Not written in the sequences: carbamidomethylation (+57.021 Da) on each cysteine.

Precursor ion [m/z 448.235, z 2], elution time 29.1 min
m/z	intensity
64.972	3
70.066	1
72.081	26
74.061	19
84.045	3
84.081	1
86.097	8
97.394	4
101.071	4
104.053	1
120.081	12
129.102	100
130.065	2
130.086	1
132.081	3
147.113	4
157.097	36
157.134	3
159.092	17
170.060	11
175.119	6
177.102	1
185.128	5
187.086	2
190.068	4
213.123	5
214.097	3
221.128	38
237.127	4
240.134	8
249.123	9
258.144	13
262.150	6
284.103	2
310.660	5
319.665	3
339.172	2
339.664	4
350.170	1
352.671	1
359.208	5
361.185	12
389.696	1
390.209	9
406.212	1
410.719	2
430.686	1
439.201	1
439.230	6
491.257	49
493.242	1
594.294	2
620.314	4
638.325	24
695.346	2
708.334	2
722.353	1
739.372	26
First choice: GVTFTQSR - 0.99
Modified residues: none
Matched intensity: 80%
Backbone bonds with an ion: 6 of 7
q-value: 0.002
Measured neutral mass: 894.455 Da
Order taken from the database: G1-V2
Matched peaks: imm V at 72.081 | imm T at 74.061 | imm Q-NH3 at 84.045 | imm Q at 101.071 | imm F at 120.081 | a2 at 129.102 | b2 at 157.097 | y1 at 175.119 | internal TF-CO at 221.128 | y4-H2O++ at 237.127 | b3-H2O at 240.134 | internal TF at 249.123 | b3 at 258.144 | y2 at 262.150 | y5-H2O++ at 310.660 | y5++ at 319.665 | internal TFT at 350.170 | y6-H2O++ at 361.185 | y3 at 390.209 | y7-H2O++ at 410.719 | prec-H2O++ at 439.230 | y4 at 491.257 | y5-H2O at 620.314 | y5 at 638.325 | y6-NH3 at 722.353 | y6 at 739.372

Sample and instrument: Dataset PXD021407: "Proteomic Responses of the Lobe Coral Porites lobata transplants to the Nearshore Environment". Sample organism: Porites lobata. Recorded for this sample: material: coral fragment; extract: host S9 post-mitochondrial protein fraction, tryptic digest. The enzyme used for digestion was trypsin. The instrument was Q Exactive, and the fragmentation method was HCD.